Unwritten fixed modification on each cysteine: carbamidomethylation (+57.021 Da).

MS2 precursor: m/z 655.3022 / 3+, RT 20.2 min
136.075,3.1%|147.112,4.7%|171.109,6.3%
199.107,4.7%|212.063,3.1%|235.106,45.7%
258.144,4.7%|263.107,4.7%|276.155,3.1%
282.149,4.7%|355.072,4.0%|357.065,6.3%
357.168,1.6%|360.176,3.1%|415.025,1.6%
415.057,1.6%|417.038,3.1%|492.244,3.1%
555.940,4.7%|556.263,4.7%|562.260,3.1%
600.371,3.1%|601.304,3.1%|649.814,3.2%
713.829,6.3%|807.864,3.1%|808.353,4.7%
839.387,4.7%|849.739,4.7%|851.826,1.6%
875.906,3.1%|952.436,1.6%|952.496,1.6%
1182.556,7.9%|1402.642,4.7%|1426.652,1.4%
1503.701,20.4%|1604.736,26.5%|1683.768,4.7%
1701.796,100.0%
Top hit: DFPTTGYTEIRYDEEK (very strong, 99%)
Calculated mass: 1962.8847 Da | Mass error: +0.0 ppm | Backbone bonds with an ion: 8 of 15 | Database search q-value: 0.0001 | Precursor neutral mass: 1962.885 Da
What each peak is:
- y14, 1701.796
- a2, 235.106
- y13, 1604.736
- y12, 1503.701
- y9, 1182.556
- b12-H2O^2+, 713.829
- y1, 147.112
- int. PT, 199.107
- y2-H2O, 258.144
- b2, 263.107
- y6, 839.387
- y11, 1402.642
- y14-H2O, 1683.768
- imm(Y), 136.075
- y2, 276.155
- b5, 562.260
- b12-H2O, 1426.652

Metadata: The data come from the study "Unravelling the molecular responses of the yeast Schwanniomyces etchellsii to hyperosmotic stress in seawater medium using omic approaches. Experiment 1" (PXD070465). The sample was digested using trypsin. Mass spectrometer used: TripleTOF 6600+.